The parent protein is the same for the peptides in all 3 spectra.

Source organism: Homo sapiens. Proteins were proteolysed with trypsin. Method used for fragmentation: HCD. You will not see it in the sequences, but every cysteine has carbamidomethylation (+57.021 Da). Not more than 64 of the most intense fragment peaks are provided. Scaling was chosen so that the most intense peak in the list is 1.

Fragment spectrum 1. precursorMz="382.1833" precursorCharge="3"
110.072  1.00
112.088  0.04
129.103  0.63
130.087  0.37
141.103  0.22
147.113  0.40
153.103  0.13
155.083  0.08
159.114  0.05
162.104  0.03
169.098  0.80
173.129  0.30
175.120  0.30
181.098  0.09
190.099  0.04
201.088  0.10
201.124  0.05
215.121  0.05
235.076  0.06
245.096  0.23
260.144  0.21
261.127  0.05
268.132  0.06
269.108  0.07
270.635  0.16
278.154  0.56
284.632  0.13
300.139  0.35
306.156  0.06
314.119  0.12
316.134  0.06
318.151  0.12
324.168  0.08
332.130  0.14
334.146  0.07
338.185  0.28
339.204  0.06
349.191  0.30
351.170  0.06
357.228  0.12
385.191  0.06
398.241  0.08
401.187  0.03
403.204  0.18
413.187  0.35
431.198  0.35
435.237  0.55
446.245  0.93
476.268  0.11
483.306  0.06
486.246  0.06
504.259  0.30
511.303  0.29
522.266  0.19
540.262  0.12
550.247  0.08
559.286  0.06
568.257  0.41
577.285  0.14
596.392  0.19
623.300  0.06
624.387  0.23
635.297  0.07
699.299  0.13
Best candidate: PM(+15.99)SVHMPAMK - high
Matched peaks: y1 at 147.113; y2 at 278.154; y3 at 349.191; y4 at 446.245; y5 at 577.285; b2 at 245.096; b3 at 332.130; b4 at 431.198; b5 at 568.257; b5²⁺ at 284.632; b6 at 699.299; y1-H2O at 129.103; y1-NH3 at 130.087; y2-H2O at 260.144; y2-NH3 at 261.127; b2-CH4SO at 181.098; b3-CH4SO at 268.132; b3-H2O at 314.119; b4-H2O at 413.187; b5-CH4SO at 504.259; b5-H2O at 550.247; b6-CH4SO at 635.297; a4 at 403.204; a5 at 540.262; int PA-CO at 141.103; int PA at 169.098; int M(+15.99)S at 235.076; int HM at 269.108; int MPA at 300.139; int SVH-H2O at 306.156; int M(+15.99)SV-H2O at 316.134; int SVH at 324.168; int M(+15.99)SV at 334.146; immonium H at 110.072

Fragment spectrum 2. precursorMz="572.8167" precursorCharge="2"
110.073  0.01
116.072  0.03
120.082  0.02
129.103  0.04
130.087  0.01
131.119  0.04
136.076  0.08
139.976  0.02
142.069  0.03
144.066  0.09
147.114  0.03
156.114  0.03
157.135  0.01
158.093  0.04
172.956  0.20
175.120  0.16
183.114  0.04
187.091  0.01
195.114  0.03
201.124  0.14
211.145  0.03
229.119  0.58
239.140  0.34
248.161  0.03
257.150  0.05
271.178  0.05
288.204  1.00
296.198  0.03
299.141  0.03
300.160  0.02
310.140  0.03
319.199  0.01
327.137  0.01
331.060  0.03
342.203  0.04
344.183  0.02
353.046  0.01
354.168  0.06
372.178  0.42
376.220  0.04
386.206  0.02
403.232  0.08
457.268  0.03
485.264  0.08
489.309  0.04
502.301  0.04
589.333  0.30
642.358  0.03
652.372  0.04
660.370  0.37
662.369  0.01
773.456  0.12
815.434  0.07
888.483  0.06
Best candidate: (+42.01)-TLDLASVDLR - high
Matched peaks: y1 at 175.120; y2 at 288.204; y3 at 403.232; y4 at 502.301; y5 at 589.333; y6 at 660.370; y7 at 773.456; y8 at 888.483; b1 at 144.066; b2 at 257.150; b3 at 372.178; b4 at 485.264; y1-NH3 at 158.093; y2-NH3 at 271.178; y3-NH3 at 386.206; y6-H2O at 642.358; b2-H2O at 239.140; b3-H2O at 354.168; a1 at 116.072; a3 at 344.183; a4 at 457.268; int LD-CO at 201.124; int LD at 229.119; int LDL at 342.203

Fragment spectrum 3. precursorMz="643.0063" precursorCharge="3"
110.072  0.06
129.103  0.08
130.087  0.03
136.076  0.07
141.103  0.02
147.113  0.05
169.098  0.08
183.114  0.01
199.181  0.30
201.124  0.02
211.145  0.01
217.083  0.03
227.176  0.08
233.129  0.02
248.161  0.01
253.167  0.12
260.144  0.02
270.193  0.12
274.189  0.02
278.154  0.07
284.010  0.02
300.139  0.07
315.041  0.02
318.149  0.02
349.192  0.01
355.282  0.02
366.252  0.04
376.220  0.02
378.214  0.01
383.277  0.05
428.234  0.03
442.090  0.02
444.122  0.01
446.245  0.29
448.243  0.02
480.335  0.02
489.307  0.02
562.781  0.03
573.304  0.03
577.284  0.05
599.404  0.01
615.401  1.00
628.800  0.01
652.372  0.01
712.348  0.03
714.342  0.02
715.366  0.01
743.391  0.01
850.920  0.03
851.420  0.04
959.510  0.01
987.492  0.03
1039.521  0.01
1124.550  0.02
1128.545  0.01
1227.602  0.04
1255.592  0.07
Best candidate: ILSEVTRPMSVHMPAMK - high
Matched peaks: y1 at 147.113; y2 at 278.154; y3 at 349.192; y4 at 446.245; y5 at 577.284; y6 at 714.342; y10 at 1128.545; y15²⁺ at 850.920; b2 at 227.176; y1-H2O at 129.103; y1-NH3 at 130.087; y2-H2O at 260.144; y4-H2O at 428.234; a2 at 199.181; int MPA at 300.139; int MSV at 318.149; immonium H at 110.072; y15²⁺+i at 851.420

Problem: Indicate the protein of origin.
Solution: Cerebral dopamine neurotrophic factor (CDNF, Q49AH0).

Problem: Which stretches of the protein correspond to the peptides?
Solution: ILSEVTRPMSVHMPAMK (95-111), PMSVHMPAMK (102-111), TLDLASVDLR (131-140).

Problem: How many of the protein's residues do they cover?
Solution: 14% (27 of 187 residues).